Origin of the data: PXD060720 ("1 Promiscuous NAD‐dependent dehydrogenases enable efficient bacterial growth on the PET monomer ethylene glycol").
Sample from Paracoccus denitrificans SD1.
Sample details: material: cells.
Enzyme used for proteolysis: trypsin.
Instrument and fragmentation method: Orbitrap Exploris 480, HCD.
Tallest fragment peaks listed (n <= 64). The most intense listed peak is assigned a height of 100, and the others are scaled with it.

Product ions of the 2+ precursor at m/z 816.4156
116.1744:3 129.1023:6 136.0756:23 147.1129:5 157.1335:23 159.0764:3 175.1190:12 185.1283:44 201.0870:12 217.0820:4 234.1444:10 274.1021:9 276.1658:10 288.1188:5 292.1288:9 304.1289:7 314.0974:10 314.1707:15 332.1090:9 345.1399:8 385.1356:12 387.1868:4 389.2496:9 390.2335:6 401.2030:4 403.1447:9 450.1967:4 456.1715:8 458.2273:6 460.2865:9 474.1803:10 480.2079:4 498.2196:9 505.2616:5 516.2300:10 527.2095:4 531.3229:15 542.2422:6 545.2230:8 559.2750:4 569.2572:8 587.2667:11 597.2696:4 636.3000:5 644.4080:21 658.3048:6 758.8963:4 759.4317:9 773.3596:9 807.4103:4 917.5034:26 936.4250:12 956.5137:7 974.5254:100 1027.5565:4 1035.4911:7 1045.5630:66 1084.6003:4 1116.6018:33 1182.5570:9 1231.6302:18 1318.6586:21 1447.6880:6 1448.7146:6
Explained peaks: 175.1190 = y1 +R; 276.1658 = y2 +T; 389.2496 = y3 +L; 460.2865 = y4 +A; 531.3229 = y5 +A; 644.4080 = y6 +I; 759.4317 = y7 +D; 917.5034 = y9 +TG; 974.5254 = y10 +G; 1045.5630 = y11 +A; 1116.6018 = y12 +A; 1231.6302 = y13 +D; 1318.6586 = y14 +S; 1447.6880 = y15 +E; 185.1283 = b2 +LA; 314.1707 = b3 +E; 401.2030 = b4 +S; 516.2300 = b5 +D; 587.2667 = b6 +A; 658.3048 = b7 +A; 956.5137 = y10-H2O; 1027.5565 = y11-H2O; 498.2196 = b5-H2O; 569.2572 = b6-H2O; 157.1335 = a2; 559.2750 = a6; 807.4103 = p-H2O++; 201.0870 = int. AE; 217.0820 = int. ES; 274.1021 = int. SDA; 288.1188 = int. AES; 314.0974 = int. ESD-H2O; 332.1090 = int. ESD; 345.1399 = int. SDAA; 387.1868 = int. TGDI; 403.1447 = int. AESD
Peptide matches:
- LAESDAAGTGDIAALTR [secure, 99%]
Formula: C67H114N20O27
Precursor mass error: +0.3 ppm
Cleavages seen: 14 of 16
Organism: Paracoccus denitrificans
Precursor neutral mass: 1630.817 Da
Residues the ladder does not order: L1-A2, T9-G10
Looks chimeric with: ASYQFVYHMDGVSK (2+), giving 147.1129 = y1; 159.0764 = b2; 234.1444 = y2; 390.2335 = y4; 450.1967 = b4; 505.2616 = y5; 597.2696 = b5; 636.3000 = y6; 773.3596 = y7; 936.4250 = y8; 1035.4911 = y9; 1182.5570 = y10